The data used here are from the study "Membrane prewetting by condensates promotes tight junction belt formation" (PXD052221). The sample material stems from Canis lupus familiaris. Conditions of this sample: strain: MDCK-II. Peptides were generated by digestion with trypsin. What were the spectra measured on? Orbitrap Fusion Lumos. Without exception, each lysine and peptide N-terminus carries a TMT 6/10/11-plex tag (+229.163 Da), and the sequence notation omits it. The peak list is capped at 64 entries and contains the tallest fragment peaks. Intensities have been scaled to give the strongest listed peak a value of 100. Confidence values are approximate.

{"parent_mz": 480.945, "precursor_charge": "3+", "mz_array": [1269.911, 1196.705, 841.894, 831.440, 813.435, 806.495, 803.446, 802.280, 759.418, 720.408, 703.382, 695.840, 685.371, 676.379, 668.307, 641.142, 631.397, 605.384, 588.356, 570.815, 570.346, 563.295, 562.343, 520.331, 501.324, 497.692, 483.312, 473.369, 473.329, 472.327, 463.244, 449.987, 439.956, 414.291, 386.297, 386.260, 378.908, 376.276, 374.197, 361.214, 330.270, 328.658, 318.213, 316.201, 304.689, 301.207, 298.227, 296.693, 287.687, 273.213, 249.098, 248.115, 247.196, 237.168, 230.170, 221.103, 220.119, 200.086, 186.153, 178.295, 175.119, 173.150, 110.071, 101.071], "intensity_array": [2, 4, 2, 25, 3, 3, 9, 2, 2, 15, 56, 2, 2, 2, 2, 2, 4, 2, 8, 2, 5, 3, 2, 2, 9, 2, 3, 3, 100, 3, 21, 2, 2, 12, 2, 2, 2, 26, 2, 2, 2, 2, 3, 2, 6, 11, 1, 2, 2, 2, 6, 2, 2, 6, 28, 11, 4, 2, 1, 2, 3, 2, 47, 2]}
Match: ALSSDQHPK [very strong]
Mods: only the fixed ones
Chemical formula: C57[13C]8H107N15[15N]2O19
Monoisotopic mass: 1439.8138 Da
Share of listed intensity explained: 72%
Bond coverage: 8 of 8
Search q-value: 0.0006
Protein match: OTU domain-containing protein 4 (OTUD4, A0A8C0QIY6)
Taxon: Canis lupus
Neutral mass: 1439.813 Da
Order not shown by the fragments: none
Ion assignments:
- 473.329: y2
- 703.382: b5
- 110.071: imm. H
- 230.170: whole tag
- 376.276: y1
- 831.440: b6
- 414.291: b2
- 301.207: b1
- 501.324: b3
- 803.446: a6
- 588.356: b4
- 237.168: y2²⁺
- 570.346: b4-H2O
- 483.312: b3-H2O
- 813.435: b6-H2O
- 361.214: y4-NH3²⁺
- 273.213: a1
- 386.297: a2
- 685.371: b5-H2O
- 570.815: y8²⁺
- 101.071: imm. Q